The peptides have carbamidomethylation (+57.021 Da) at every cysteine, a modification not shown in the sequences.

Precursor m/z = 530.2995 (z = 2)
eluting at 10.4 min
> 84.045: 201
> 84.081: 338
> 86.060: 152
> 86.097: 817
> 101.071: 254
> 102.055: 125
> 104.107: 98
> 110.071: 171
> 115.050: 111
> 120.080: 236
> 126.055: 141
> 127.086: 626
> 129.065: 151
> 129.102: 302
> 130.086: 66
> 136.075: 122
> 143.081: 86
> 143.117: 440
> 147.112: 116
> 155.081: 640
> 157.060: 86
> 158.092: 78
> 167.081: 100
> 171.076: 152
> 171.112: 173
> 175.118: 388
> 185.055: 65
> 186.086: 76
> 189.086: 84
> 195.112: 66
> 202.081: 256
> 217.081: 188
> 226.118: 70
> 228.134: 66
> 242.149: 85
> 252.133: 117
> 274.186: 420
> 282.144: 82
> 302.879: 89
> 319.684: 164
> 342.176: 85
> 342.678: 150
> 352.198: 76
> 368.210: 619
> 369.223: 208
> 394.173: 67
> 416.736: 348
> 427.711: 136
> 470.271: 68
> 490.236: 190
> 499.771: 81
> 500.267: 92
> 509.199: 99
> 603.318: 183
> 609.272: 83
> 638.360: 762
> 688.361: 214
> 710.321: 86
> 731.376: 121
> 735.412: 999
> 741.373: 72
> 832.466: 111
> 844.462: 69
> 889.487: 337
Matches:
1) AVGPPPATPPR - secure, 99%
Modified residues: none | Chemical formula: C48H78N14O13 | Monoisotopic mass: 1058.5873 Da | Bonds covered: 7 of 10 | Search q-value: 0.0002 | Protein match: Striated muscle-specific serine/threonine-protein kinase (Speg, Q62407) | Location: 2840-2850
Ions assigned:
- a2, 143.117
- y1-NH3, 158.092
- b2, 171.112
- y1, 175.118
- b3, 228.134
- int. GPP, 252.133
- y6^2, 319.684
- y3-NH3, 352.198
- y7^2, 368.210
- y3, 369.223
- y8^2, 416.736
- y4, 470.271
- y6, 638.360
- y7, 735.412
- y8, 832.466
- y9, 889.487

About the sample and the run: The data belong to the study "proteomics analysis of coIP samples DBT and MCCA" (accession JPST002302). Sample organism: Mus musculus. Sample details: genotype: wild type; treatment: anti-MCCA antibody pull-down. Protein cleavage by trypsin. For these measurements the instrument was Q Exactive and fragmentation was done by HCD.